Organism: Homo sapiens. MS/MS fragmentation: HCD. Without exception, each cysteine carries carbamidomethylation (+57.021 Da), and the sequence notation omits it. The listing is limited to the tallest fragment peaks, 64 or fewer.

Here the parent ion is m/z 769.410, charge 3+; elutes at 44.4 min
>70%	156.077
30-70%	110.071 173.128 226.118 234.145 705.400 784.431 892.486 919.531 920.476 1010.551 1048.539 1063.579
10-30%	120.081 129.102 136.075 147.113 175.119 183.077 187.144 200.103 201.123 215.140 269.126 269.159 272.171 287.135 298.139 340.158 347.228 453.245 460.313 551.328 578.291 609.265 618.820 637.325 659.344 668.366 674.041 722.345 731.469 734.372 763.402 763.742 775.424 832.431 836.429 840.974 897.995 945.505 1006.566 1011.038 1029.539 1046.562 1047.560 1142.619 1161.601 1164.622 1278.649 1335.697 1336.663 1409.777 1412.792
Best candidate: QASPQNLGTPGLLHPQTSPLLH
Probability correct: 99%
Other contenders: n/a
Formula: C102H164N30O31; Explained intensity: 44%; Backbone bonds with an ion: 11 of 21; From protein: Multifunctional protein CAD (CAD, P27708); Position in protein: 1898-1919; Residues the ladder does not order: Q1-A2, P4-Q5, G8-T9, P10-L12, P15-L20
Fragment assignments: [(156.08, "y1"), (892.49, "y8"), (110.07, "H immonium"), (705.40, "y13(2+)"), (226.12, "int. PQ"), (784.43, "y15(2+)"), (1010.55, "y19(2+)"), (200.10, "b2"), (674.04, "y19(3+)"), (287.14, "b3"), (763.74, "precursor-17(3+)"), (1409.78, "y13"), (1029.54, "y9"), (269.16, "y2"), (722.35, "b7-17"), (269.13, "b3-18"), (453.25, "int. PQNL"), (898.00, "y17(2+)"), (840.97, "y16(2+)"), (183.08, "b2-17"), (609.27, "b6-17"), (775.42, "y15-18(2+)"), (763.40, "precursor-18(3+)"), (1142.62, "y10")]